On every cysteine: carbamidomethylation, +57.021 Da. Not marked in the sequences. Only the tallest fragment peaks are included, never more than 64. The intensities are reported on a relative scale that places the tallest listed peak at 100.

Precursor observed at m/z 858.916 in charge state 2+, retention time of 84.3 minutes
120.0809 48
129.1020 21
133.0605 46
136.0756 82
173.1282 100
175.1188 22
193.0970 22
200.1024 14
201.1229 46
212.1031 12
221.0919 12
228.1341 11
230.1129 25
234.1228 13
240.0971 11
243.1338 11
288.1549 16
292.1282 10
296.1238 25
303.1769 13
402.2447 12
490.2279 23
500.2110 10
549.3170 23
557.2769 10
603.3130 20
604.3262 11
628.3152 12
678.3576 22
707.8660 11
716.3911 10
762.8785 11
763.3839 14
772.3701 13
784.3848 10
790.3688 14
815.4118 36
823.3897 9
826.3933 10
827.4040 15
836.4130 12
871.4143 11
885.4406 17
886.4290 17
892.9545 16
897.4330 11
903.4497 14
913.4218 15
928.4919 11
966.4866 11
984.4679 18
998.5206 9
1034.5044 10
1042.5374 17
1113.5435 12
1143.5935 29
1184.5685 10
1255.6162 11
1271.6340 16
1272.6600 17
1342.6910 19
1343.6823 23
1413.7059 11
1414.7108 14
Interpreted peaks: immonium F at 120.0809, y(1) at 133.0605, immonium Y at 136.0756, b(2)-H2O at 212.1031, b(2) at 230.1129, internal SFG at 292.1282, y(2) at 296.1238, internal PYTQ at 490.2279, y(4) at 500.2110, internal PYTQI at 603.3130, internal PYTQII at 716.3911, b(7)-H2O at 772.3701, b(7) at 790.3688, b(8)-H2O at 885.4406, b(8)-NH3 at 886.4290, b(8) at 903.4497, b(9)-H2O at 998.5206, b(10)-NH3 at 1113.5435
ID: QTAPYTQIINSFGYN
Chance of being right: 0.90
Could also be: -
Molecular formula: C78H113N19O25
Intensity explained: 34%
Backbone bonds with an ion: 6 of 14
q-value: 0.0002
Protein: Large ribosomal subunit protein uL13 (100118263, A0A7M7LRT6)
Protein's organism: Nasonia vitripennis
Measured neutral mass: 1715.817 Da

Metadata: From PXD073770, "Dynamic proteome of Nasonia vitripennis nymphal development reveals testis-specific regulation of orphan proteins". Derived from Nasonia vitripennis. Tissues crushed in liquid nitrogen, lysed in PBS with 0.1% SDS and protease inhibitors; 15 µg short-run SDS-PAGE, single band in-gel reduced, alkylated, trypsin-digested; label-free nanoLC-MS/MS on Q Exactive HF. Cleavage enzyme: trypsin. The instrument used was Q Exactive HF.